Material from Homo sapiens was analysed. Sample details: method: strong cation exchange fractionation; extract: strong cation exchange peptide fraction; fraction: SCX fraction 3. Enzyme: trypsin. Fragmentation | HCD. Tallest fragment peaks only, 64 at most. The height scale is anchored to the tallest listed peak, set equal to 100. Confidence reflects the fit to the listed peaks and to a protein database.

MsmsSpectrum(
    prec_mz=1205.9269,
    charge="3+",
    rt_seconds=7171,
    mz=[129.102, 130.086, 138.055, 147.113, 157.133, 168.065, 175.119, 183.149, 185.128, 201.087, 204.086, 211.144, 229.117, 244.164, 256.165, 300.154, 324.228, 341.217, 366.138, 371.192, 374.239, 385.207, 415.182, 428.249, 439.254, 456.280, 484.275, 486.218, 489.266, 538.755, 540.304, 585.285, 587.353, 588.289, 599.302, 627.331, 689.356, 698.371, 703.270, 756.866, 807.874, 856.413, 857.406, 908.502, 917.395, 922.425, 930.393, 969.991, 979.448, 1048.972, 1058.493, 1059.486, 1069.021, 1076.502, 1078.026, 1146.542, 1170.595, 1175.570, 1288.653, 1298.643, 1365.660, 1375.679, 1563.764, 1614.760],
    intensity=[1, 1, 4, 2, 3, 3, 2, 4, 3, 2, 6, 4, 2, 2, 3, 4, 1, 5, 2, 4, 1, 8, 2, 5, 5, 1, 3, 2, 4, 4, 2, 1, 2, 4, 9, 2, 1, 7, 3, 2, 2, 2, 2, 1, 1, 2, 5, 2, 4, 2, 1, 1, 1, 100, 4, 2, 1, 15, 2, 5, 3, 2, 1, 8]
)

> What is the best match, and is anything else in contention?
AIAEVDVGTDKAQNSDPILDTSSLVPGC[+57.0215]SSVDNIK, 99%

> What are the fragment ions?
y1-H2O: 129.10
y1-NH3: 130.09
y1: 147.11
a2: 157.13
int(PI-CO): 183.15
b2: 185.13
int(AE): 201.09
int(PI): 211.14
int(EV): 229.12
b3: 256.17
int(AEV): 300.15
int(PIL): 324.23
int(VDVG): 371.19
y3: 374.24
b4: 385.21
int(AEVD): 415.18
int(DPIL): 439.25
a5: 456.28
b5: 484.28
y4: 489.27
y10++: 538.76
int(PILDT): 540.30
y11++: 588.29
b6: 599.30
int(PILDTS): 627.33
b7: 698.37
b17++: 856.41
y8: 922.43
y9: 979.45
y10-H2O: 1058.49
b21-NH3++: 1069.02
y10: 1076.50
b12: 1170.60
y11: 1175.57
y12: 1288.65
y13: 1375.68
y15: 1563.76
b16: 1614.76

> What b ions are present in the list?
b2, b3, b4, b5, b6, b7, b12, b16 and b17.

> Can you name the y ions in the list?
y1, y3, y4, y8, y9, y10, y11, y12, y13 and y15.

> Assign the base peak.
Peak m/z 1076.502 -> y10: the last 10 residues (PGCSSVDNIK), charge 1+.

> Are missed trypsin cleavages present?
The number of missed sites is 1: after K11.